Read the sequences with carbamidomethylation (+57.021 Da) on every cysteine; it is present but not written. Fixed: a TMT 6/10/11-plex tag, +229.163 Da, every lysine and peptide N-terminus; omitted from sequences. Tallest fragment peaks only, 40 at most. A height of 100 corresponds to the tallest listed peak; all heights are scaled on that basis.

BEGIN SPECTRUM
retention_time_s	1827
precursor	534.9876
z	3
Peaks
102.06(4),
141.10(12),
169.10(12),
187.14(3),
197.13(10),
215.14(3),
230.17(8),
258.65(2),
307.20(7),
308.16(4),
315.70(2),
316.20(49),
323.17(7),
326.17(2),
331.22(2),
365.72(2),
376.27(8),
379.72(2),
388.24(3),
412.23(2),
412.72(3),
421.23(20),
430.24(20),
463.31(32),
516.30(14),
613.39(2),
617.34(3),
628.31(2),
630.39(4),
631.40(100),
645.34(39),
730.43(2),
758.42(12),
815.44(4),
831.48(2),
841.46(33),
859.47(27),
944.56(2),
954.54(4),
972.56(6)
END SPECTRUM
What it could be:
* TGQEITIPASK, almost certain, 99%
PTMs: only the fixed ones; Precursor error: +1.0 ppm; Explained intensity: 84%; Stretches of unproven order: P8-A9
Peak identities: 102.06 immonium E, 141.10 int. PA-CO, 169.10 int. PA, 187.14 int. IT-CO, 197.13 int. IT-H2O, 215.14 int. IT, 230.17 whole tag, 307.20 y4-H2O^2, 316.20 y4^2, 331.22 b1, 376.27 y1, 388.24 b2, 463.31 y2, 516.30 b3, 613.39 y4-H2O, 617.34 a4, 628.31 b4-NH3, 631.40 y4, 645.34 b4, 730.43 a5, 758.42 b5, 831.48 a6, 841.46 b6-H2O, 859.47 b6, 944.56 a7, 954.54 b7-H2O, 972.56 b7

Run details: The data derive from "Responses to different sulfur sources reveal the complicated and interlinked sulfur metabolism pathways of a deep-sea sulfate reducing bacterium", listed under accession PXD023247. This sample is of Oceanidesulfovibrio marinus origin. Protease for the digest: trypsin. Instrument: Q Exactive Plus; fragmentation: HCD.